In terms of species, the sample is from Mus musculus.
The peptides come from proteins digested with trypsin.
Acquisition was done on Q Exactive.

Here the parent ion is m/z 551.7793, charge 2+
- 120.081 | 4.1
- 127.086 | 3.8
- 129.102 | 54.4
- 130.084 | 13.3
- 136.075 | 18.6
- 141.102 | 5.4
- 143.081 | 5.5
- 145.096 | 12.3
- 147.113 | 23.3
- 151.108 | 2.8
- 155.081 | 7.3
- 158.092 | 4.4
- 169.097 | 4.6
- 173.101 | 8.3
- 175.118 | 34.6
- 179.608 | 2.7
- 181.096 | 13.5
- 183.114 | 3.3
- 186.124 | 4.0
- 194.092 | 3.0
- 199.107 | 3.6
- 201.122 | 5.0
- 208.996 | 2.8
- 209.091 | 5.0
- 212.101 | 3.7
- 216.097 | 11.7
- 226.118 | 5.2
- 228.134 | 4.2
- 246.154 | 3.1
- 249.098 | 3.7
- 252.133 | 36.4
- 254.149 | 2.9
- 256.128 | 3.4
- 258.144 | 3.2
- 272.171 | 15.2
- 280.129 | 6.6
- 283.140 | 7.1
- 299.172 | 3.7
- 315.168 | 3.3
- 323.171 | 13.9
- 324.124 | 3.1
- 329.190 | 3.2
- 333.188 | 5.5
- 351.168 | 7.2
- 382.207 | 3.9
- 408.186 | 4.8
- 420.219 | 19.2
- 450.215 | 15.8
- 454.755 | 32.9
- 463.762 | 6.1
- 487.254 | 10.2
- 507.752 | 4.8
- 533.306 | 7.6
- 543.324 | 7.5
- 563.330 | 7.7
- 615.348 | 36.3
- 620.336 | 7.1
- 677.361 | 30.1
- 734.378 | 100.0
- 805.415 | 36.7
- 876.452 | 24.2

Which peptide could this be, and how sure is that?
1. EPAAGGSLSGTR (prob. 0.99)

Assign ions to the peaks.
y1+ (175.118); y3+ (333.188); y4+ (420.219); y5+ (533.306); y6+ (620.336); y7+ (677.361); y8+ (734.378); y9+ (805.415); y10+ (876.452); y11++ (487.254); y1-NH3+ (158.092); b2-H2O+ (209.091); b3-H2O+ (280.129); b4-H2O+ (351.168); b5-H2O+ (408.186); a2+ (199.107); PA-CO internal (141.102); AA internal (143.081); PA internal (169.097); SL-H2O internal (183.114); SL internal (201.122); GSL internal (258.144); GGSL internal (315.168)

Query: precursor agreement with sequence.
Expected m/z 551.7780; deviation +2.4 ppm.